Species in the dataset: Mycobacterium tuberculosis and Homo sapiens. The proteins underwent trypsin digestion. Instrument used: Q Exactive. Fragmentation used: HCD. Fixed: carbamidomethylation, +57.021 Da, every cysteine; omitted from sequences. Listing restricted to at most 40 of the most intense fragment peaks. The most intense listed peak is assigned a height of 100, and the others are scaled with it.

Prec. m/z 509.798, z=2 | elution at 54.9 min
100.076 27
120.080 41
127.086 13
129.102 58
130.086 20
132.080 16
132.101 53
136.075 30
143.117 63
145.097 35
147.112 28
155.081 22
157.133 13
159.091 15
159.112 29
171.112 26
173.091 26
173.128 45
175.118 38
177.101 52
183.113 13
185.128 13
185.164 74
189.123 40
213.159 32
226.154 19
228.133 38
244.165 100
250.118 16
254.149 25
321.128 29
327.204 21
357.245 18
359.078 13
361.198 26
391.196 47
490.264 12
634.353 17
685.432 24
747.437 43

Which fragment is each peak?
129.102 = y1-H2O | 130.086 = y1-NH3 | 136.075 = imm(Y) | 145.097 = a2 | 147.112 = y1 | 155.081 = b2-H2O | 173.091 = b2 | 226.154 = y2-H2O | 244.165 = y2 | 254.149 = b3-H2O | 327.204 = int. VLN | 357.245 = y3 | 391.196 = int. LNY | 490.264 = int. VLNY | 634.353 = y5 | 747.437 = y6

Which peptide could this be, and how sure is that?
ATVLNYLPK [0.99]

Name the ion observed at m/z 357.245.
m/z 357.245 represents y3, namely the last 3 residues (LPK), charge 1+.

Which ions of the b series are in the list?
b2.

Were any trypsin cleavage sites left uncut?
No.